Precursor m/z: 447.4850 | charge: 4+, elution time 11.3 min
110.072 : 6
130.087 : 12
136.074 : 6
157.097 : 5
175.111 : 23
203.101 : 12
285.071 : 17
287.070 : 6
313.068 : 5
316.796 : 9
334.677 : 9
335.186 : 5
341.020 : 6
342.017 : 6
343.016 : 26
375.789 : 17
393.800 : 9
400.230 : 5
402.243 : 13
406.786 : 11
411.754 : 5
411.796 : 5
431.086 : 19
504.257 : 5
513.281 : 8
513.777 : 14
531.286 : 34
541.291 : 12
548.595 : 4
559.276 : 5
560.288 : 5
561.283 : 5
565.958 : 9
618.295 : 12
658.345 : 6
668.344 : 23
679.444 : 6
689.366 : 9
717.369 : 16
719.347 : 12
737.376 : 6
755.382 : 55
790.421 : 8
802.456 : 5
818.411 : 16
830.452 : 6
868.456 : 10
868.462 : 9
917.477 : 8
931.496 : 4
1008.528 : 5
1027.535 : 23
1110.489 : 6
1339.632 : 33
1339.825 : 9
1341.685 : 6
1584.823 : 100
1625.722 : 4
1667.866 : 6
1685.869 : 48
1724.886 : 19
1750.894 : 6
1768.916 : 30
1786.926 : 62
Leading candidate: TTSRPYGGVLSHEQVR
Confidence in the match: almost certain, 99%
Runners-up: none found
Matched intensity: 43% | Measured neutral mass: 1785.911 Da
Annotation: y3 402.243; y4 531.286; y5 668.344; y5++ 334.677; y6 755.382; y7 868.462; y10++ 541.291; y12 1341.685; y14 1584.823; y15 1685.869; b2 203.101; b11++ 560.288; y4-H2O 513.281; y6-H2O 737.376; y15-H2O 1667.866; a2 175.111; int. GV 157.097; int. SRPY 504.257; Imm-H 110.072; Imm-Y 136.074

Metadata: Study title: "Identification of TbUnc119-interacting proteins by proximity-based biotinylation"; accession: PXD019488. Organism(s): Trypanosoma brucei. Experimental condition: strain: procyclic form; material: cells; genotype: N-terminal BioID2 fusion of TbUnc119 (3HA-BioID2-TbUnc119), cumate-inducible; treatment: proximity biotinylation bait: TbUnc119; extract: streptavidin affinity-purified biotinylated proteins, on-bead trypsin digest. Proteolysis was carried out with trypsin. Data were collected on TripleTOF 5600.